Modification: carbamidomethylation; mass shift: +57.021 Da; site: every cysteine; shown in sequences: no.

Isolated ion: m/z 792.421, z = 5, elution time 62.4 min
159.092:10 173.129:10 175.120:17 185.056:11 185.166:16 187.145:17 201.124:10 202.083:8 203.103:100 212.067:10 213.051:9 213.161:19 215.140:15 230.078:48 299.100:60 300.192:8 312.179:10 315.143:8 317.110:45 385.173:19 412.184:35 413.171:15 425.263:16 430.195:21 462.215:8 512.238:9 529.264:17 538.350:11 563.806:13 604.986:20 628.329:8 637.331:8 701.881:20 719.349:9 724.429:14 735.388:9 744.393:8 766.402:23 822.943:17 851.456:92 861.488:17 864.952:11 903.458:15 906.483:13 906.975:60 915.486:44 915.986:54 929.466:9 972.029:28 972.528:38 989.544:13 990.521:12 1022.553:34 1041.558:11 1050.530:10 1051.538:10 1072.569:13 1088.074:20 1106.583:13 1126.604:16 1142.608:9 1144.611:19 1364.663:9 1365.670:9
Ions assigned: 175.120 (y1); 312.179 (y2); 425.263 (y3); 538.350 (y4); 724.429 (y5); 861.488 (y6); 989.544 (y7); 1126.604 (y8); 563.806 (y8^2); 701.881 (y10^2); 766.402 (y11^2); 822.943 (y12^2); 851.456 (y13^2); 915.486 (y14^2); 972.029 (y15^2); 1022.553 (y16^2); 1088.074 (y17^2); 1144.611 (y18^2); 1072.569 (y26^3); 230.078 (b2); 317.110 (b3); 430.195 (b4); 529.264 (b5); 990.521 (b26^3); 972.528 (y7-NH3); 906.483 (y14-H2O^2); 906.975 (y14-NH3^2); 212.067 (b2-H2O); 213.051 (b2-NH3); 299.100 (b3-H2O); 412.184 (b4-H2O); 413.171 (b4-NH3); 512.238 (b5-NH3); 202.083 (a2); 173.129 (internal SL-CO); 185.166 (internal LV-CO); 187.145 (internal LT-CO); 201.124 (internal SL); 213.161 (internal LV); 215.140 (internal LT); 300.192 (internal SLV); 159.092 (imm W); 915.986 (y14^2 isotope)
Shortlist: {"DNSLVLTPSHIKAYMLMTLQGLEYLHQHWILHR": "firm, 99%"}
Modified residues: none | Molecular formula: C181H281N49O47S2 | Monoisotopic mass: 3957.0546 Da | Cleavages seen: 22 of 32 | Precursor neutral mass: 3957.069 Da | Order taken from the database: D1-N2, L6-T7, P8-M15, Y24-L25

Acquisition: The sample under study is from Homo sapiens. Protein digestion was performed with trypsin. Note that fragmentation was by HCD.